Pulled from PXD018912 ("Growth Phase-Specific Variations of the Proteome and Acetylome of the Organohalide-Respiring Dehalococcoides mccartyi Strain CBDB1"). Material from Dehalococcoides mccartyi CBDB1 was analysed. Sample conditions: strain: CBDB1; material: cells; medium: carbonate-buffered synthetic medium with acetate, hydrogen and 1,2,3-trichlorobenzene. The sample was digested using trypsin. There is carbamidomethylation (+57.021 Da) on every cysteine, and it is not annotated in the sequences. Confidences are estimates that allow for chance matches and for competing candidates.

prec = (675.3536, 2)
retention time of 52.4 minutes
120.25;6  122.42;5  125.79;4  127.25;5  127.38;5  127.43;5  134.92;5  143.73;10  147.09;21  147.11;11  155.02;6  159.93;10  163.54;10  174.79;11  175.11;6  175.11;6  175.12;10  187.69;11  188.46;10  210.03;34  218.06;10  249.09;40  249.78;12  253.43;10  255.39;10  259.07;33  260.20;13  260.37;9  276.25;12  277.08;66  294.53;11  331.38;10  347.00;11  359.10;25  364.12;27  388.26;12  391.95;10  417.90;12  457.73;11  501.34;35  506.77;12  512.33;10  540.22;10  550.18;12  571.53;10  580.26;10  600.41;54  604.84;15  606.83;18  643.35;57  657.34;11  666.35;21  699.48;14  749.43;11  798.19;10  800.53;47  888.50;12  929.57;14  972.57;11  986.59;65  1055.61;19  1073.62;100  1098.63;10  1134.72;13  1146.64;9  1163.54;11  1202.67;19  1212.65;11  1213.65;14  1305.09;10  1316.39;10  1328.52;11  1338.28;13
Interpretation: M[+15.9949]ESGETVVLQIK (very high, 99%)
PTMs: oxidation on M1; Chemical formula: C57H100N14O21S; Error: +1.4 ppm; Explained intensity: 53%; Bonds covered: 11 of 11; Protein match: Serine protease, DegP (cbdbA1217, A0A916NVM3); Organism: Dehalococcoides mccartyi; Residues the ladder does not order: none
Peak labels:
- 147.11: y1
- 249.09: a2
- 259.07: b2-18
- 260.20: y2
- 277.08: b2
- 364.12: b3
- 388.26: y3
- 501.34: y4
- 550.18: b5
- 600.41: y5
- 643.35: prec-64^2+
- 666.35: prec-18^2+
- 699.48: y6
- 800.53: y7
- 929.57: y8
- 986.59: y9
- 1055.61: y10-18
- 1073.62: y10
- 1202.67: y11